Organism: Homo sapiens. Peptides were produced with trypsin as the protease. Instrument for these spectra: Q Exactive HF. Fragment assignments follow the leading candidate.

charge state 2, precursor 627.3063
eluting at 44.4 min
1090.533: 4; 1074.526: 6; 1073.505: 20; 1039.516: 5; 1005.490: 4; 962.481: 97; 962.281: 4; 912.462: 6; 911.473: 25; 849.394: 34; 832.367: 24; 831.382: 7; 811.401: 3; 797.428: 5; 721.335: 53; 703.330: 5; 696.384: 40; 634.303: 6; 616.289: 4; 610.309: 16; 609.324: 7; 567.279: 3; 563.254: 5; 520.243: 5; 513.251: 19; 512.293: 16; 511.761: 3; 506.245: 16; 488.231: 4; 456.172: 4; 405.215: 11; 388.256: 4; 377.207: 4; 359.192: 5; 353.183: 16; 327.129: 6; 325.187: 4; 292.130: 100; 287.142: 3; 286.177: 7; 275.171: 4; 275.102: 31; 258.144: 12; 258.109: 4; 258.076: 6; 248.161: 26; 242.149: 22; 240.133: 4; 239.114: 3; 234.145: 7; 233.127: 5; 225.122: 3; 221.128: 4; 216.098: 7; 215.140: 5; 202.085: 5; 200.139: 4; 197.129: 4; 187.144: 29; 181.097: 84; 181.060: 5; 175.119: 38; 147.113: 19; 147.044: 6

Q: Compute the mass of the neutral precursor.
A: 1252.598 Da [(m/z − 1.00728) × 2].

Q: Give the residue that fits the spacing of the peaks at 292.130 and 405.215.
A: Subtraction gives 113.085, which matches the residue mass of leucine or isoleucine (L/I) (113.084).

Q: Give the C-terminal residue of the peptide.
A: Lysine (K).

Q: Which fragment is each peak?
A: y1 +K = 147.113; y2 +T = 248.161; y3 +E = 377.207; y4 +E = 506.245; y5 +Q = 634.303; y6 +S = 721.335; y7 +Q = 849.394; y8 +L = 962.481; y9 +Q = 1090.533; b2 +YQ = 292.130; b3 +L = 405.215; y3-18 = 359.192; y4-18 = 488.231; y5-18 = 616.289; y6-18 = 703.330; y7-18 = 831.382; y7-17 = 832.367; y9-17 = 1073.505; b2-17 = 275.102; internal QS = 216.098; internal QL = 242.149; internal QE = 258.109

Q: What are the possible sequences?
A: YQLQSQEETK (99%)

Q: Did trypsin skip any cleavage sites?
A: There are none.

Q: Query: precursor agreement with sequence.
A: Calculated m/z 627.3040 implies an error of +3.6 ppm.

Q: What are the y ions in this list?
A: y1, y2, y3, y4, y5, y6, y7, y8 and y9.